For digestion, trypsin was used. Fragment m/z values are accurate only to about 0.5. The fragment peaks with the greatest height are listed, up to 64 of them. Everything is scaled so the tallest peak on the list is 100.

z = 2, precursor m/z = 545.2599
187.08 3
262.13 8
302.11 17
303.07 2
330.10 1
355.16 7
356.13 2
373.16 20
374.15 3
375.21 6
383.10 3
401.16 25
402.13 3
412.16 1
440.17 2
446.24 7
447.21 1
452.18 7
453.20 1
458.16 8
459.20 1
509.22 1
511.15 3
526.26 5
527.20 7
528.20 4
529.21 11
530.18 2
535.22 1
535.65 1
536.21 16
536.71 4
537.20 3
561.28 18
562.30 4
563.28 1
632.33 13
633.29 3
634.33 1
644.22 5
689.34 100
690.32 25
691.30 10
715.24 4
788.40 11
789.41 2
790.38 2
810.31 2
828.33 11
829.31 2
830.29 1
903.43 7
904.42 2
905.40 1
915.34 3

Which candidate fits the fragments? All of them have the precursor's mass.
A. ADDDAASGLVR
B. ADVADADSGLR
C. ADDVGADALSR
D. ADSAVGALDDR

The answer is C, ADDVGADALSR. The b and y ions that match come to 6 for A, 4 for B, 18 for C and 5 for D.

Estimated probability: 99%
Fragment assignments: 187.08 [b2]; 262.13 [y2]; 302.11 [b3]; 373.16 [a4]; 375.21 [y3]; 383.10 [b4-H2O]; 401.16 [b4]; 402.13 [b4 iso1]; 440.17 [b5-H2O]; 446.24 [y4]; 447.21 [y4 iso1]; 452.18 [y9++]; 458.16 [b5]; 459.20 [b5 iso1]; 511.15 [b6-H2O]; 529.21 [b6]; 530.18 [b6 iso1]; 536.21 [precursor-H2O++]; 561.28 [y5]; 562.30 [y5 iso1]; 632.33 [y6]; 633.29 [y6 iso1]; 644.22 [b7]; 689.34 [y7]; 690.32 [y7 iso1]; 715.24 [b8]; 788.40 [y8]; 789.41 [y8 iso1]; 828.33 [b9]; 829.31 [b9 iso1]; 903.43 [y9]; 904.42 [y9 iso1]; 915.34 [b10]